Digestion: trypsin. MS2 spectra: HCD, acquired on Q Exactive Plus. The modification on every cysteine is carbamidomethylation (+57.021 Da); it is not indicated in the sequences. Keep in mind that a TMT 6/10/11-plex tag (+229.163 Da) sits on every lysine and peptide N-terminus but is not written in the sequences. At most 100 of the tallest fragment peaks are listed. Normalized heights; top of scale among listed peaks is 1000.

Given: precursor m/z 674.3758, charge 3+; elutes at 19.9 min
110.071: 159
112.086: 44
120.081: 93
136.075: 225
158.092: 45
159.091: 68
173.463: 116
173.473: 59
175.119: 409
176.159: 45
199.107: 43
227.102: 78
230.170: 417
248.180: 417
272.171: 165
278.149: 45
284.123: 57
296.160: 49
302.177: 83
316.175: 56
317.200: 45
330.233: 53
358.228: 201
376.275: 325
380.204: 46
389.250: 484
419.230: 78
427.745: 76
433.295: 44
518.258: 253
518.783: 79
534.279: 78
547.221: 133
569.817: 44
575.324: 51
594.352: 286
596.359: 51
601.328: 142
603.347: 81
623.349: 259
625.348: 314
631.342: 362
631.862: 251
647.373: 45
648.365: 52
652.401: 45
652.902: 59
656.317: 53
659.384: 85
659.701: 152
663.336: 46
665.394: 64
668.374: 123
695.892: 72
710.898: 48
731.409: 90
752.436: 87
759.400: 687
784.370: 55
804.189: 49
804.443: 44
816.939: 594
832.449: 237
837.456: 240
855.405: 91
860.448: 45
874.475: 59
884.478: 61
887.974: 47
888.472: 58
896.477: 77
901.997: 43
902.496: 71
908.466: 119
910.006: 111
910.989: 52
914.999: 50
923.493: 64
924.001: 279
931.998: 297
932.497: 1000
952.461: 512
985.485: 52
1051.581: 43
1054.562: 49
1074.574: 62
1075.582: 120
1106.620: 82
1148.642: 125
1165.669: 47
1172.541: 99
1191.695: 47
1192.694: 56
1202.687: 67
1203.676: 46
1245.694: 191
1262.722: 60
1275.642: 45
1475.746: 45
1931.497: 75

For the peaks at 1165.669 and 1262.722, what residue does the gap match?
Spacing 97.053 -> proline (P), residue mass 97.053.

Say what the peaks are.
[(175.119, "y1 +R"), (389.250, "y3 +LT"), (601.328, "y5 +PD"), (427.745, "y7++ +PR"), (1165.669, "y10 +PTL"), (1262.722, "y11 +P"), (631.862, "y11++"), (695.892, "y12++ +Q"), (752.436, "y13++ +I"), (832.449, "y14++ +C"), (358.228, "b1 +Q"), (518.258, "b2 +C"), (631.342, "b3 +I"), (759.400, "b4 +Q"), (1054.562, "b7 +PPT"), (710.898, "b10++ +LPR"), (816.939, "b12++ +PD"), (924.001, "b14++ +LT"), (158.092, "y1-NH3"), (837.456, "y7-NH3"), (419.230, "y7-NH3++"), (1051.581, "y9-NH3"), (1148.642, "y10-NH3"), (1245.694, "y11-NH3"), (623.349, "y11-NH3++"), (914.999, "b14-H2O++"), (330.233, "a1"), (603.347, "a3"), (731.409, "a4"), (668.374, "precursor-H2O+++"), (199.107, "internal PT"), (278.149, "internal PPT-H2O"), (296.160, "internal PPT"), (112.086, "immonium R-NH3"), (230.170, "tag ion")]

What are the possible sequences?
{"QCIQPPTLPRPDLTR": "confident"}
Probable co-eluting peptide: SPPNPEGYPAQYNFGR [z=3] - b4 625.348, y5 656.317, y6 784.370, y7 855.405, b7 908.466, y8 952.461, y10 1172.541